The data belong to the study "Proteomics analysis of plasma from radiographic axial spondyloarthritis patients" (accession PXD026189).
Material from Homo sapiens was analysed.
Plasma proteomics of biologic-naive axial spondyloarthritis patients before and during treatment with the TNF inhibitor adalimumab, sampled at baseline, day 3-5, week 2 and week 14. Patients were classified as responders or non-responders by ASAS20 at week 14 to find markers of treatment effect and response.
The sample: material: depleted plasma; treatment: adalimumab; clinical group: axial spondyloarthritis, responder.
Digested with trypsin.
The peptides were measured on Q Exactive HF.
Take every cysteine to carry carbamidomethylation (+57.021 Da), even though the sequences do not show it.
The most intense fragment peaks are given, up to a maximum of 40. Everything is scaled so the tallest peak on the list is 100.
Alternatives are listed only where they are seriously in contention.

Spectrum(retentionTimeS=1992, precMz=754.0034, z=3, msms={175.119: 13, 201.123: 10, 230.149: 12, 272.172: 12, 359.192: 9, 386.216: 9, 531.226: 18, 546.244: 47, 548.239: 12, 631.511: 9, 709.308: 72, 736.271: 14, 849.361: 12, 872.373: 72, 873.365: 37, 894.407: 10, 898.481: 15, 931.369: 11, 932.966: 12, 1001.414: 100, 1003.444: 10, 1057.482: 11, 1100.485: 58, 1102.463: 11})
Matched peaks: 175.119 = y1 +R | 272.172 = y2 +P | 386.216 = y3 +N | 546.244 = y4 +C | 709.308 = y5 +Y | 872.373 = y6 +Y | 1001.414 = y7 +E | 1100.485 = y8 +V | 230.149 = b2 +TK | 359.192 = b3 +E | 531.226 = b9^2 | 849.361 = b14-17^2
Putative peptide: TKEEYGHSEVVEYYCNPR
Probability correct: 0.99
Other candidates: none
Chemical formula: C98H142N26O34S | Calculated mass: 2258.9902 Da | Precursor error: -0.8 ppm | Cleavages seen: 11 of 17 | Protein: Complement factor H (CFH, P08603) | Observed mass: 2258.988 Da | Residues whose order the peaks leave open: T1-K2, E4-E9